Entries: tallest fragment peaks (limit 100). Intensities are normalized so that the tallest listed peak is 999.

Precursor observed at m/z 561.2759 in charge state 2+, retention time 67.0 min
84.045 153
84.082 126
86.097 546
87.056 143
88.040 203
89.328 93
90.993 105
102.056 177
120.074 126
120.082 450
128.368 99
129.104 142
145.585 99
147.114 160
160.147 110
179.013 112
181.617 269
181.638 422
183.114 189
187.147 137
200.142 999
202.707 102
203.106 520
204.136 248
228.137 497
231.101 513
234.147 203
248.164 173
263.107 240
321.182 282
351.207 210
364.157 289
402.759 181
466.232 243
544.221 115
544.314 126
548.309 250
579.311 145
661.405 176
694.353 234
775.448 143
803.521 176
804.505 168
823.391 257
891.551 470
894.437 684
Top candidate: NLAEDIDFGK (99%)
Modifications: none
Formula: C49H76N12O18
Theoretical neutral mass: 1120.5401 Da
Precursor error: -2.5 ppm
Cleavages seen: 8 of 9
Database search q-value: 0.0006
Measured neutral mass: 1120.537 Da
Interpreted peaks:
immonium E-H2O 84.045
immonium K-NH3 84.082
immonium L/I 86.097
a1 87.056
immonium D 88.040
immonium E 102.056
immonium F 120.082
y1-H2O 129.104
y1 147.114
a2 200.142
y2 204.136
b2 228.137
internal DF 263.107
y3 351.207
y4 466.232
y5 579.311
y6 694.353
y7 823.391
y8 894.437

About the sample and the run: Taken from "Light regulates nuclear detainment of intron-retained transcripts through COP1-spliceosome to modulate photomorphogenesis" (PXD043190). Sample organism: Arabidopsis thaliana. Experimental condition: genotype: DCS3 overexpression (HA tag); treatment: immunoprecipitation bait DCS3 (HA tag). Digest: trypsin. Data were collected with HCD fragmentation on Orbitrap Fusion.